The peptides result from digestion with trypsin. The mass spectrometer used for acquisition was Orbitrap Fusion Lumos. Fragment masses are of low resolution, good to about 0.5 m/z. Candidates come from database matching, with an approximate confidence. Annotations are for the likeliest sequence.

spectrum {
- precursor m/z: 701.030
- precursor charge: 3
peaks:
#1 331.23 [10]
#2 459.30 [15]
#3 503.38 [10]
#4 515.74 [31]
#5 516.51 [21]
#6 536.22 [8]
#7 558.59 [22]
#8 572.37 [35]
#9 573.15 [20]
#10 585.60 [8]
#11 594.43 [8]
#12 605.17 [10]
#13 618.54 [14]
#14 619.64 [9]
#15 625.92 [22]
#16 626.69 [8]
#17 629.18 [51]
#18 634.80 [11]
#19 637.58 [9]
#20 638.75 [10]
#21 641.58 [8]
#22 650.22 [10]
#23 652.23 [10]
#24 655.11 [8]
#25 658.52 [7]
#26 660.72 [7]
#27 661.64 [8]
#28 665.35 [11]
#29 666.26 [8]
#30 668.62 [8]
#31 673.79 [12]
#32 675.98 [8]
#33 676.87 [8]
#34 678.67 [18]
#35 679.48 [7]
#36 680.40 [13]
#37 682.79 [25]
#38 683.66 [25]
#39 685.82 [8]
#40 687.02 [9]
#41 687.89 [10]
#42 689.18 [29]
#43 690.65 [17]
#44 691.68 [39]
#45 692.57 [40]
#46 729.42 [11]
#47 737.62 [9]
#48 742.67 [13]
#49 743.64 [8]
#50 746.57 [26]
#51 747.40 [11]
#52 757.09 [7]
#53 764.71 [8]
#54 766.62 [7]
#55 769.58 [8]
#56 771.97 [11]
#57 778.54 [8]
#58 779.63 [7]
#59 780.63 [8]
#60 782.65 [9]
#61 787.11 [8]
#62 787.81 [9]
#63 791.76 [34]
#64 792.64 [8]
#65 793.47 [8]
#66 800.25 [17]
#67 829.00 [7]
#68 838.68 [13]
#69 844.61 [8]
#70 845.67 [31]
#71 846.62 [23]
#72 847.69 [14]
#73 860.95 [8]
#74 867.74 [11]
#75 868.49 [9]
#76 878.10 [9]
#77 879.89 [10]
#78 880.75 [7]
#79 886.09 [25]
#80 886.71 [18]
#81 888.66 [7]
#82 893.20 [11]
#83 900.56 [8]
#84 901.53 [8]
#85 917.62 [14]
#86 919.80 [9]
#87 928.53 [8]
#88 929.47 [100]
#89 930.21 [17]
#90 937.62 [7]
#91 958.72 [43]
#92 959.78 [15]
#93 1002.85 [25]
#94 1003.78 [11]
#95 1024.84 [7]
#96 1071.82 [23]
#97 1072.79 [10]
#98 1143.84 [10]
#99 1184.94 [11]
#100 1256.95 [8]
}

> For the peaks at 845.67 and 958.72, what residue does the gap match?
Gap 113.05: leucine or isoleucine (L/I), residue mass 113.08.

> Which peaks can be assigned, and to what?
331.23: y3 +PSK
503.38: y5 +GD
618.54: y6 +D
746.57: y7 +Q
845.67: y8 +V
958.72: y9 +I
1071.82: y10 +I
1184.94: y11 +L
661.64: y12(2+) +H
791.76: y14(2+) +PY
929.47: y16(2+) +FQ
1002.85: y17(2+) +F
780.63: b6
917.62: b7 +H
515.74: b8(2+) +L
1143.84: b9 +I
572.37: b9(2+)
1256.95: b10 +I
629.18: b10(2+)
678.67: b11(2+) +V
742.67: b12(2+) +Q
800.25: b13(2+) +D
886.09: b15(2+) +GD
900.56: b7-17
747.40: y7 isotope
959.78: y9 isotope
1072.79: y10 isotope

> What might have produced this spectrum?
PFFQPYHLIIVQDGDPSK
Probability correct: 90%
Also possible: RAFLEKNPDANVDSSGRPK, 5%

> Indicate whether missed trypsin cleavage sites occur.
Count: 0.

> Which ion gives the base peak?
The identity of the m/z 929.47 peak is y16(2+): the last 16 residues (FQPYHLIIVQDGDPSK), charge 2+.